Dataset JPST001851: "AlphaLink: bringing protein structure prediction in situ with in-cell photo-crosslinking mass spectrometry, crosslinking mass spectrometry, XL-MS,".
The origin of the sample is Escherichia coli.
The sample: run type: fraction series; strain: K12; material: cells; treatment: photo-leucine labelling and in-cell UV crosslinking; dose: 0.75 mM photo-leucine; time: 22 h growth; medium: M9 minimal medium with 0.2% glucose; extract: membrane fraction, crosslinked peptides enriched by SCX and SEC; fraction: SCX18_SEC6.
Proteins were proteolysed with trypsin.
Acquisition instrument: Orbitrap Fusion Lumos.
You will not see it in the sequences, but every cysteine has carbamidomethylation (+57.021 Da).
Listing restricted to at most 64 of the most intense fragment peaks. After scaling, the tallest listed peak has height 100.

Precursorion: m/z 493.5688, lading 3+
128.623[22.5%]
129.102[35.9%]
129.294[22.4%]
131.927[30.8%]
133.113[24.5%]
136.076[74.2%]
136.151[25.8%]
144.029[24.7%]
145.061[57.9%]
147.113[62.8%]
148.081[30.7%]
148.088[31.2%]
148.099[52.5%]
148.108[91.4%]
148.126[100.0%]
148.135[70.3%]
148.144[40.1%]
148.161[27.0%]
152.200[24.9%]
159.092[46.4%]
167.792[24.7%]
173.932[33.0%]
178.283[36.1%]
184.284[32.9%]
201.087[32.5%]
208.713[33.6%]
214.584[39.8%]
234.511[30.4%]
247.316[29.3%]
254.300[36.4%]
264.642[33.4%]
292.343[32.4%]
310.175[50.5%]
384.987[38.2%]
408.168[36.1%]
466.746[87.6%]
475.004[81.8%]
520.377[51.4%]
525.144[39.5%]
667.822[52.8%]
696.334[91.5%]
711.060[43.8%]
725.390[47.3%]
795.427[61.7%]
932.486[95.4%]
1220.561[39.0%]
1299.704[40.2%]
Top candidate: SGDTWHATAELYK (prob. 0.99)
Mods: none; Monoisotopic mass: 1477.6838 Da; Matched intensity: 33%; Observed mass: 1477.685 Da
Peak assignments:
- y1-H2O, 129.102
- immonium Y, 136.076
- b2, 145.061
- y1, 147.113
- immonium W, 159.092
- y2, 310.175
- y8++, 466.746
- y11++, 667.822
- y12++, 696.334
- y7, 795.427
- y8, 932.486